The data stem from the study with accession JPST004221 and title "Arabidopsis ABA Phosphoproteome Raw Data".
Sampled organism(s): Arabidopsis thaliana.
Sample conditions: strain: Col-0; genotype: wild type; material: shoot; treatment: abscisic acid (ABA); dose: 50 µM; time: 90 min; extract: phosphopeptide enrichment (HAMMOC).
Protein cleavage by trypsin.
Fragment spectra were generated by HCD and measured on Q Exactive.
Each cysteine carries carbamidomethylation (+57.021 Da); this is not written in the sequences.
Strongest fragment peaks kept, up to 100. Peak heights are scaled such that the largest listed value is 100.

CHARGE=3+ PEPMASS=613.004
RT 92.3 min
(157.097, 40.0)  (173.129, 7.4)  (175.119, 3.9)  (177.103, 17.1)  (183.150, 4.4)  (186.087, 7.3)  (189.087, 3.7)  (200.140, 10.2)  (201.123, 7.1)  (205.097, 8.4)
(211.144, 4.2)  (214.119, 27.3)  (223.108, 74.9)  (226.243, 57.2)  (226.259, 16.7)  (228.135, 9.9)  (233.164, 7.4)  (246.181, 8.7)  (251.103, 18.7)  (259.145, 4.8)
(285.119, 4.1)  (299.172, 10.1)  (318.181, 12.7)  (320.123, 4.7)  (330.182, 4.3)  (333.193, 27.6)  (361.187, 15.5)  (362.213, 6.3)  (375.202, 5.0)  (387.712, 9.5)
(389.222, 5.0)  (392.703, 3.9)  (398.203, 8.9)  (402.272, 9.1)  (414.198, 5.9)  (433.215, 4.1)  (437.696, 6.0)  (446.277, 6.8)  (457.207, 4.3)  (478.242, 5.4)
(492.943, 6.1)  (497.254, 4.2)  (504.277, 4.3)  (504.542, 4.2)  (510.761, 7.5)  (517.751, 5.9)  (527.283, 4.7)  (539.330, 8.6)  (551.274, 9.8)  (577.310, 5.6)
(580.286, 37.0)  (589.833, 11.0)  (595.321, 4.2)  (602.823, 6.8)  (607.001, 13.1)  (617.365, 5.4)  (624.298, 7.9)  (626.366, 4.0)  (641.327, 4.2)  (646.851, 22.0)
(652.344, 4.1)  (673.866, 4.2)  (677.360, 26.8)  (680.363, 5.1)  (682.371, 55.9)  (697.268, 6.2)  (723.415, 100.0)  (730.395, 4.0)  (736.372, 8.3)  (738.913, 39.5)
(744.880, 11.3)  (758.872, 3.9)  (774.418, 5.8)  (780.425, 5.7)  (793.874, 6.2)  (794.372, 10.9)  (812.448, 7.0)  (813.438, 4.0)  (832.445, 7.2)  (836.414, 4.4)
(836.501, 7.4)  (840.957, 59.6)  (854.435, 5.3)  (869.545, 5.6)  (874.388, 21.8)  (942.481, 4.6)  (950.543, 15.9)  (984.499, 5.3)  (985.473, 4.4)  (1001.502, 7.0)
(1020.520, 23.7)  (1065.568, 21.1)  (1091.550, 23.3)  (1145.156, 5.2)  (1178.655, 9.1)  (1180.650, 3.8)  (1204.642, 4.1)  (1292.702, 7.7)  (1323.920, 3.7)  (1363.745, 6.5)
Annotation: 246.181 is y2 +VK, 173.129 is y3^2 +V, 402.272 is y4 +G, 539.330 is y5 +H, 626.366 is y6 +S, 723.415 is y7 +P, 362.213 is y7^2, 836.501 is y8 +I, 950.543 is y9 +N, 1065.568 is y10 +D, 1178.655 is y11 +L, 589.833 is y11^2, 1292.702 is y12 +N, 646.851 is y12^2, 1363.745 is y13 +A, 682.371 is y13^2, 738.913 is y14^2 +I, 812.448 is y15^2 +F, 840.957 is y16^2 +G, 157.097 is b2 +GV, 214.119 is b3 +G, 361.187 is b4 +F, 1001.502 is b10, 730.395 is y14-NH3^2, 832.445 is y16-NH3^2, 333.193 is a4, 607.001 is prec-H2O^3, 177.103 is int(GF-CO), 183.150 is int(IP-CO), 186.087 is int(AN), 200.140 is int(NL-CO), 205.097 is int(GF), 211.144 is int(IP), 228.135 is int(NL), 299.172 is int(IAN), 318.181 is int(GFI), 389.222 is int(GFIA), 414.198 is int(ANLD), 457.207 is int(NLDN), 478.242 is int(PSHGV), 577.310 is int(PSHGVV)
Candidate sequences:
  GVGFIANLDNIPSHGVVK, 99%
Theoretical neutral mass: 1835.9894 Da; Explained intensity: 53%; Backbone bonds with an ion: 15 of 17; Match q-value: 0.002; Observed mass: 1835.990 Da; Termini: one end was not made by the enzyme